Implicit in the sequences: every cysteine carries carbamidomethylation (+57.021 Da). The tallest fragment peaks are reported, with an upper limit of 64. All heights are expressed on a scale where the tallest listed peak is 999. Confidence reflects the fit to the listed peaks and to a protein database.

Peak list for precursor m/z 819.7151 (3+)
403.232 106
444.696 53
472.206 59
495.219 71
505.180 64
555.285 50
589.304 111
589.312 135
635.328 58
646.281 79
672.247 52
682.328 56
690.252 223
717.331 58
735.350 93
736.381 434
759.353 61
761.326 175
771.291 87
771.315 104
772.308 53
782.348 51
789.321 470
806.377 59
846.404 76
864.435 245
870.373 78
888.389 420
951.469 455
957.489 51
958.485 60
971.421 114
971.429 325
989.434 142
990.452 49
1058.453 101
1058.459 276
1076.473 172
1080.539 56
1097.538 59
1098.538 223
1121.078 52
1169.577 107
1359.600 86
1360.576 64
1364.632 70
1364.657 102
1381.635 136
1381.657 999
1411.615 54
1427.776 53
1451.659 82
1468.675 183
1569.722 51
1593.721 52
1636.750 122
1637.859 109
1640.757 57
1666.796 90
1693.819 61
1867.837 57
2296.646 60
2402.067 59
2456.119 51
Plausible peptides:
* AGGM[Oxidation]GDQGVVTSPDAFSQFWNAAK [high]
PTMs: oxidation on M4 | Elemental formula: C107H157N29O36S | Error: +6.8 ppm | Cleavages seen: 13 of 23 | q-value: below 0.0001 | Protein's organism: Chryseobacterium nematophagum | Precursor neutral mass: 2456.123 Da
Fragment assignments: [(1381.66, "y12"), (789.32, "b9"), (951.47, "y8"), (736.38, "y6"), (888.39, "b10"), (971.43, "b11-H2O"), (1058.46, "b12-H2O"), (864.44, "y7"), (690.25, "b8"), (1098.54, "y9"), (1468.68, "y13"), (761.33, "a9"), (1076.47, "b12"), (989.43, "b11"), (589.31, "y5"), (1169.58, "y10"), (403.23, "y4"), (771.32, "b9-H2O"), (1359.60, "b15"), (1451.66, "y13-NH3"), (646.28, "internal PDAFSQ"), (870.37, "b10-H2O"), (1364.63, "y12-NH3"), (505.18, "b6"), (682.33, "y12-H2O++"), (1080.54, "y9-H2O"), (772.31, "b9-NH3"), (672.25, "b8-H2O"), (1569.72, "y14")]

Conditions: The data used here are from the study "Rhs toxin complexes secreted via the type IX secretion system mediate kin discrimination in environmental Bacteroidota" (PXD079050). The sample was prepared from Chryseobacterium nematophagum. Experimental condition: material: culture supernatant (secreted proteins); time: overnight culture; extract: TCA precipitation. The proteins underwent trypsin digestion. Instrument = timsTOF HT.